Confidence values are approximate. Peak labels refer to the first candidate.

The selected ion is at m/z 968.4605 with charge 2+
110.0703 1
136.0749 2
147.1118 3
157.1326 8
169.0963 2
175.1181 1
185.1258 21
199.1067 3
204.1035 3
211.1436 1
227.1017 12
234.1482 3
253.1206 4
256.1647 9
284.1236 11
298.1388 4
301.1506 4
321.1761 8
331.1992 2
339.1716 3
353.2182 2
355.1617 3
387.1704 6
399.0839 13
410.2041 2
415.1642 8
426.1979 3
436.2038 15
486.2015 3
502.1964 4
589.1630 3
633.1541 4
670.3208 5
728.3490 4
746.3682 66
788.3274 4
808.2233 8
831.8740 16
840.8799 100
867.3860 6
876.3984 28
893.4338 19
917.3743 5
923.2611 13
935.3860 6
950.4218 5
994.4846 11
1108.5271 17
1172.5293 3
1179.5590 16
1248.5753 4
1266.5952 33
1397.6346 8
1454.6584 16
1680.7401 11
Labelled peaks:
147.1118,y1 +K
321.1761,y3 +SS
436.2038,y4 +D
746.3682,y7 +PNV
893.4338,y8 +F
994.4846,y9 +T
1108.5271,y10 +N
1179.5590,y11 +A
1266.5952,y12 +S
1397.6346,y13 +M
1454.6584,y14 +G
1680.7401,y16 +PE
840.8799,y16++
876.3984,y17++ +A
185.1258,b2 +AL
256.1647,b3 +A
353.2182,b4 +P
670.3208,b7 +EGM
1248.5753,y12-H2O
831.8740,y16-H2O++
867.3860,y17-H2O++
1172.5293,b12-H2O
157.1326,a2
169.0963,internal AP
199.1067,internal PE-CO
227.1017,internal PE
284.1236,internal PEG
298.1388,internal APE
355.1617,internal APEG
415.1642,internal PEGM
426.1979,internal PNVD
502.1964,internal PEGMS
Top candidate: ALAPEGMSANTFPNVDSSK (near certain, 99%)
Theoretical neutral mass: 1934.9044 Da | Precursor mass error: +1.1 ppm | Intensity explained: 83% | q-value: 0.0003 | From protein: SCP domain-containing protein (HPBE_LOCUS12072, A0A183FUZ3) | Species: Heligmosomoides polygyrus

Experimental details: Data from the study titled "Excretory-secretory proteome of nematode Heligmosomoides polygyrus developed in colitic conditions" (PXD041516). Taxonomy: Heligmosomoides polygyrus bakeri. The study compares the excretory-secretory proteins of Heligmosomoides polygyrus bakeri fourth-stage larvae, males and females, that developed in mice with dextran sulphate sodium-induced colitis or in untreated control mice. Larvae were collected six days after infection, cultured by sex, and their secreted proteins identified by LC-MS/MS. Proteins were digested with trypsin. Acquisition instrument: LTQ Orbitrap Elite.